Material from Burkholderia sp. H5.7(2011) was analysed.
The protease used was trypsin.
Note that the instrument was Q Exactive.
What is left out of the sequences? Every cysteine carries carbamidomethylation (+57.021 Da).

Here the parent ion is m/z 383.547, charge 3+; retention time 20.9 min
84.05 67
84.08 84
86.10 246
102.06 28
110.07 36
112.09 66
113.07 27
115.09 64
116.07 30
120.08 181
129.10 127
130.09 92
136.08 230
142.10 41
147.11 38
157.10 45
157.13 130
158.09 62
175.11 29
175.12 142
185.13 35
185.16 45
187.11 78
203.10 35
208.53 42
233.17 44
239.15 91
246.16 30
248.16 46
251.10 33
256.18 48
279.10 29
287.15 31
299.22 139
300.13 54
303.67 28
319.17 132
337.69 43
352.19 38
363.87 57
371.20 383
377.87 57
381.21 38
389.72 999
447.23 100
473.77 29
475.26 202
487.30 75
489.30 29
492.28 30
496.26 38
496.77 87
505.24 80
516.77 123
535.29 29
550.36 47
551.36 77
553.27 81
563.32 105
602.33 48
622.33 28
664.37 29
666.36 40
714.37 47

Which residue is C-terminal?
Arginine (R).

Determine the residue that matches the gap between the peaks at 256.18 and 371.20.
A residue mass of 115.03, that of aspartate (D), matches the observed gap of 115.02.

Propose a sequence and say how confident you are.
VRDFRGVSGR - 0.98

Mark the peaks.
[(175.12, "y1"), (319.17, "y3"), (475.26, "y5"), (389.72, "y7 2+"), (447.23, "y8 2+"), (256.18, "b2"), (371.20, "b3"), (337.69, "b5 2+"), (158.09, "y1-NH3"), (381.21, "y7-NH3 2+"), (516.77, "y9-NH3 2+"), (239.15, "b2-NH3"), (714.37, "b6-NH3"), (377.87, "p-NH3 3+"), (129.10, "internal GV-CO"), (157.10, "internal GV"), (187.11, "internal VS"), (112.09, "immonium R-NH3"), (120.08, "immonium F")]

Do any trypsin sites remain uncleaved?
2: after R2 and R5.